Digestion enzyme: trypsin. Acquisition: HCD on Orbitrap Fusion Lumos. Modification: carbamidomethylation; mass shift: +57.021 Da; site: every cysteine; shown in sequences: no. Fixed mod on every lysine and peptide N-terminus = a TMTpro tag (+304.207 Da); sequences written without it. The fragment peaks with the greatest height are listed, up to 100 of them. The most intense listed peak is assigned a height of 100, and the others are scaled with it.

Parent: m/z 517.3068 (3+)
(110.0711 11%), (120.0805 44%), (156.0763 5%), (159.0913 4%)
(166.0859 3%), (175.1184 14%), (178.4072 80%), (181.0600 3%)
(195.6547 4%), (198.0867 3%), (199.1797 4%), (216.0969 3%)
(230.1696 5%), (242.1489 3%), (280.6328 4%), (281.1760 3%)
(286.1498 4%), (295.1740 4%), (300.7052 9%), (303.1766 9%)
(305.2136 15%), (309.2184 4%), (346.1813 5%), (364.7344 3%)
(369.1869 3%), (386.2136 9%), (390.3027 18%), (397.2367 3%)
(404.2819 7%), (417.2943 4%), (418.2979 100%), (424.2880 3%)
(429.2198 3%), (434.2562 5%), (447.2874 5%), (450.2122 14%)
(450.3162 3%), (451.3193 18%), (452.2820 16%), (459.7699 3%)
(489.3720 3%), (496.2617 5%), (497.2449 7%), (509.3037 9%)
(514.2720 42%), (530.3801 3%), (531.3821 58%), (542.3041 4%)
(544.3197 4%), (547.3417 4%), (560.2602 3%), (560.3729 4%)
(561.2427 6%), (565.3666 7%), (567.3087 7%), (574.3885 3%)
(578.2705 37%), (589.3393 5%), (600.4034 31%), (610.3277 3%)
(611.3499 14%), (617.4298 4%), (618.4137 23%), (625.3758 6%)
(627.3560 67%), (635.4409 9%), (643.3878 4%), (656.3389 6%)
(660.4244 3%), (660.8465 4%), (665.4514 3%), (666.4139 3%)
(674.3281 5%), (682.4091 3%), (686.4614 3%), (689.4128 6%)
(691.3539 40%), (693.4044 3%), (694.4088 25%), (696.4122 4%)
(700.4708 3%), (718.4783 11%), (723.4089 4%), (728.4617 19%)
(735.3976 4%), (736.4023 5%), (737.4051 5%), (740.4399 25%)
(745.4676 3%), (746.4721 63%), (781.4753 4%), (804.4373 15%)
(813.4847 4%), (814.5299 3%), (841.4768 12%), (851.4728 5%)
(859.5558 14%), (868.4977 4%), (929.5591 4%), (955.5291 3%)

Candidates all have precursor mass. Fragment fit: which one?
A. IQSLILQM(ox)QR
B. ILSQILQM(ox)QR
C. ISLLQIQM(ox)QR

B. Matched b and y ions stand at 10 for A, 12 for B and 9 for C.

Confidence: confident
Identified fragments: 175.1184 [y1]; 198.0867 [SQ-H2O internal]; 216.0969 [SQ internal]; 242.1489 [QI internal]; 286.1498 [y2-NH3]; 303.1766 [y2]; 305.2136 [tag ion]; 346.1813 [y5++]; 386.2136 [y3-CH4SO]; 390.3027 [a1]; 418.2979 [b1]; 450.2122 [y3]; 514.2720 [y4-CH4SO]; 531.3821 [b2]; 560.2602 [y4-H2O]; 561.2427 [y4-NH3]; 578.2705 [y4]; 600.4034 [b3-H2O]; 618.4137 [b3]; 627.3560 [y5-CH4SO]; 674.3281 [y5-NH3]; 691.3539 [y5]; 718.4783 [a4]; 728.4617 [b4-H2O]; 740.4399 [y6-CH4SO]; 746.4721 [b4]; 804.4373 [y6]; 859.5558 [b5]; 868.4977 [y7-CH4SO]; 955.5291 [y8-CH4SO]